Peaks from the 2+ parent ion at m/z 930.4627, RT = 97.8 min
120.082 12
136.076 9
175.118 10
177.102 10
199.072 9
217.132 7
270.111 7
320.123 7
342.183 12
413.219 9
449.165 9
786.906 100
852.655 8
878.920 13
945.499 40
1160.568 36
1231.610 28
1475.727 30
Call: DTAPPFAGSAPSSSLE(cam)LR
Certainty: 35%
Observed mass: 1858.911 Da
Annotation: imm(F) = 120.082, y1+ = 175.118, b2-H2O+ = 199.072, b3-H2O+ = 270.111, y15++ = 786.906, y8+ = 945.499, y11+ = 1160.568, y12+ = 1231.610, y14+ = 1475.727

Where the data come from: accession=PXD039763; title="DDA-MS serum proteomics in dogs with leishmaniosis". organism=Canis lupus familiaris. Digest: trypsin. These spectra were measured on Q Exactive.